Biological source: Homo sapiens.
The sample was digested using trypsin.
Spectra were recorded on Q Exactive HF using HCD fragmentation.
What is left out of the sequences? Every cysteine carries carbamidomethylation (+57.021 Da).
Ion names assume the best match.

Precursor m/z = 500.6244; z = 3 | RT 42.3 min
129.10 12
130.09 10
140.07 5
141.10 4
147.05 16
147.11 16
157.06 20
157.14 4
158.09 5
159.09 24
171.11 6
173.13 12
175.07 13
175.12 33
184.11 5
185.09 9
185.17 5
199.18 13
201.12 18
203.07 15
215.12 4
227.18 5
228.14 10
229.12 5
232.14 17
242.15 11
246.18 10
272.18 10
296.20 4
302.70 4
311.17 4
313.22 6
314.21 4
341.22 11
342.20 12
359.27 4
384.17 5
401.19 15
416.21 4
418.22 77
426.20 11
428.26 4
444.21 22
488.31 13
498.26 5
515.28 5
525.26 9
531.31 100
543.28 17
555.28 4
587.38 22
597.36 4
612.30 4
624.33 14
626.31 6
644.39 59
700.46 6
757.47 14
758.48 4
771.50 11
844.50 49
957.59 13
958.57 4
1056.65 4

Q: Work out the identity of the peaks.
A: {"y1-17": 158.09, "imm W": 159.09, "internal-LG": 171.11, "internal-IS-28": 173.13, "a2": 175.07, "y1": 175.12, "internal-LL-28": 199.18, "internal-IS": 201.12, "b2": 203.07, "y2-17": 215.12, "internal-LL": 227.18, "internal-GAV": 228.14, "internal-DL": 229.12, "y2": 232.14, "internal-LGA": 242.15, "internal-ISL-18": 296.20, "internal-ISL": 314.21, "internal-LGAV": 341.22, "y3-17": 401.19, "a5": 416.21, "y3": 418.22, "b5-18": 426.20, "b5": 444.21, "a6": 515.28, "b6-18": 525.26, "y4": 531.31, "b6": 543.28, "y5": 644.39, "y6": 757.47, "y7": 844.50, "y8": 957.59, "y9": 1056.65}

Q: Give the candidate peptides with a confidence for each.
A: SDLGAVISLLLWGR - 0.99

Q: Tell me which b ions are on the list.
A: b2, b5 and b6.

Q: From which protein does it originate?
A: Haptoglobin-related protein (HPR, P00739), residues 2 to 15.

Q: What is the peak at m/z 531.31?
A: At m/z 531.31 the ion is y4, which denotes the last 4 residues (LWGR), charge 1+.

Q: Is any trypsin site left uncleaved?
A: There are none.